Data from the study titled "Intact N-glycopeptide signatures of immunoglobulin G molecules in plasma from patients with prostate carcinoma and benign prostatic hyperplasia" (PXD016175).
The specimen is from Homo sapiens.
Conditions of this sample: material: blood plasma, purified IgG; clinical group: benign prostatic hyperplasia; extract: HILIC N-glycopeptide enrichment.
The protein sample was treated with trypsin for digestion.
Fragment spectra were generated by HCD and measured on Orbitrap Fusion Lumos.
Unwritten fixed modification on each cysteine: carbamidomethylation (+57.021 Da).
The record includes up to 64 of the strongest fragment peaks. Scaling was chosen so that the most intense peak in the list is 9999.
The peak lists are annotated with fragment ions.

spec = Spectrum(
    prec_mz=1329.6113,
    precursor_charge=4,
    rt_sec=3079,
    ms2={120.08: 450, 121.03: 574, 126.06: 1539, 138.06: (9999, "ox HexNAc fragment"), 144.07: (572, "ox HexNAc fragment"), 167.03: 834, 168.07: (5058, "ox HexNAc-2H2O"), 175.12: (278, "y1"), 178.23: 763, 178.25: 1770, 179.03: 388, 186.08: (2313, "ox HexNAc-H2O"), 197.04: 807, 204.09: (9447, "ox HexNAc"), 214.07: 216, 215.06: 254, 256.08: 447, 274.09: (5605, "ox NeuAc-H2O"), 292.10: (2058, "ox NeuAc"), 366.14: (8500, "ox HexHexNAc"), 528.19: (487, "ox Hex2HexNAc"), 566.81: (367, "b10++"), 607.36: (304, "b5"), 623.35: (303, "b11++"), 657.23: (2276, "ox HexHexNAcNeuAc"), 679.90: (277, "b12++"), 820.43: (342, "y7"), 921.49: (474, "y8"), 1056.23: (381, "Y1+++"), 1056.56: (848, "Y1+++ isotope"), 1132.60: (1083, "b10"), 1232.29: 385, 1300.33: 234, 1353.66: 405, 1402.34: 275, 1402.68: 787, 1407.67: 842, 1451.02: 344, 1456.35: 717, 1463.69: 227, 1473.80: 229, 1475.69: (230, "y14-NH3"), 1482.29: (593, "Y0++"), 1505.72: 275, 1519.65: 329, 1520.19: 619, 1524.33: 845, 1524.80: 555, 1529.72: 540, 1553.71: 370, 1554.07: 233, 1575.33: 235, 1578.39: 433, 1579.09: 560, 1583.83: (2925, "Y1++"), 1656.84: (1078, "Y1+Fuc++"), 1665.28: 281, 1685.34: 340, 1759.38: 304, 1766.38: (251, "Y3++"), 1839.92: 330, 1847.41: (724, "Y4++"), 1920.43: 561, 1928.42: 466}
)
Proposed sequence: LSLHRPALEDLLLGSEANLTCTLTGLR with an N-glycan of about 2352 Da, composition not settled
ID confidence: fairly confident, 90%
Other candidates: none